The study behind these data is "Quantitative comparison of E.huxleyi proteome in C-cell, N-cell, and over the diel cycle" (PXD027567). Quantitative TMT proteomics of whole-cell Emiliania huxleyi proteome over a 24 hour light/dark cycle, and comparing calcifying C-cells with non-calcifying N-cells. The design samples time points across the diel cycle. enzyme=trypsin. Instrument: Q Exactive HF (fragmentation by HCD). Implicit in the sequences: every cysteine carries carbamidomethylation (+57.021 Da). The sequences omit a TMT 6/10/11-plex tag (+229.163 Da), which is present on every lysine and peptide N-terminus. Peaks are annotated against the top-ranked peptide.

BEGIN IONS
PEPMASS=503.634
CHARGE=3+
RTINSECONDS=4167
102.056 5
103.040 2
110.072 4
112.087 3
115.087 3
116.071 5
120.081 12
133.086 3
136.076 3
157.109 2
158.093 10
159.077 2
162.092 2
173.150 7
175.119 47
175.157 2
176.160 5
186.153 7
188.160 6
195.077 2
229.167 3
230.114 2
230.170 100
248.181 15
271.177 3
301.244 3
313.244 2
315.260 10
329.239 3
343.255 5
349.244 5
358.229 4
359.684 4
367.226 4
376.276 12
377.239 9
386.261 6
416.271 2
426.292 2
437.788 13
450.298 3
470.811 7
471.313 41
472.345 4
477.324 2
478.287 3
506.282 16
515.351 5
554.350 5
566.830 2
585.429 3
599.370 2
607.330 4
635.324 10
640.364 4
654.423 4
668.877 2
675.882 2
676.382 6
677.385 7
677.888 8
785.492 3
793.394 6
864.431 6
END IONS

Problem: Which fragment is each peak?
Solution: 102.056 [imm. E], 112.087 [imm. R-17], 120.081 [imm. F], 157.109 [y1-18], 158.093 [y1-17], 175.119 [y1], 230.114 [internal-TGA], 230.170 [tag ion], 349.244 [a1], 377.239 [b1], 437.788 [y6^2+], 478.287 [a2], 506.282 [b2], 515.351 [y2-17], 566.830 [y8^2+], 607.330 [a3], 635.324 [b3], 793.394 [b5], 864.431 [b6]

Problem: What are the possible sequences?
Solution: FEETGALKR
Confidence: 99%

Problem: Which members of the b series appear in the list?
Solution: b1, b2, b3, b5 and b6.

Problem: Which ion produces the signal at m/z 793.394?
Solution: Peak at m/z 793.394, assigned b5: the first 5 residues (FEETG), charge 1+.

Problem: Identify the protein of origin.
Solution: ABM domain-containing protein (EMIHUDRAFT_442544, R1D5X6), residues 101 to 109; it is shared, with other genes numbering 1.